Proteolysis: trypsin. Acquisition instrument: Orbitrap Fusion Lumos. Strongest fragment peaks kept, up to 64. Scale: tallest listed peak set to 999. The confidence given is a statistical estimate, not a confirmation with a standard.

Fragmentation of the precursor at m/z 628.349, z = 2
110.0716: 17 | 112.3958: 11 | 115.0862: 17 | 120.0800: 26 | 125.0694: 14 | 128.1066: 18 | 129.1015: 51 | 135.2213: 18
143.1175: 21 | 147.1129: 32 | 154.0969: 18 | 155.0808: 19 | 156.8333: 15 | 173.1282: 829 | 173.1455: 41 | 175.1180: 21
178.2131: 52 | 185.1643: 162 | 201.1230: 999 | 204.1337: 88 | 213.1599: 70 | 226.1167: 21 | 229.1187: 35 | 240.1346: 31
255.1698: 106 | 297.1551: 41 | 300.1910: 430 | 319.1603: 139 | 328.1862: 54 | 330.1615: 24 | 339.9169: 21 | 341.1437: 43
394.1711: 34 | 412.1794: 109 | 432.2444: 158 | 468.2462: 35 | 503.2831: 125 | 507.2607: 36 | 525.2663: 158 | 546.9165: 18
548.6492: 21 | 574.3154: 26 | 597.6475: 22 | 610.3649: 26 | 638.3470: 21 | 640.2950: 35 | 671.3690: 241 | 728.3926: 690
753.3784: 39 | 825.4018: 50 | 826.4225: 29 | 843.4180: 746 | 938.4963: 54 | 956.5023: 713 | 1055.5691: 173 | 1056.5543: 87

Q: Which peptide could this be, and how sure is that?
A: SLVLDGPAALDGK - firm, 99%

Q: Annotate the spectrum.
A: 147.11 [y1], 204.13 [y2], 319.16 [y3], 432.24 [y4], 503.28 [y5], 574.32 [y6], 671.37 [y7], 728.39 [y8], 843.42 [y9], 956.50 [y10], 1055.57 [y11], 201.12 [b2], 300.19 [b3], 129.10 [y1-H2O], 825.40 [y9-H2O], 938.50 [y10-H2O], 173.13 [a2], 155.08 [GP internal], 185.16 [LV-CO internal], 213.16 [LV internal], 226.12 [GPA internal], 229.12 [LD internal], 240.13 [PAA internal], 297.16 [GPAA internal], 328.19 [VLD internal], 341.14 [DGPA internal], 468.25 [PAALD internal], 525.27 [PAALDG internal]

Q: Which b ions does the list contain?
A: b2 and b3.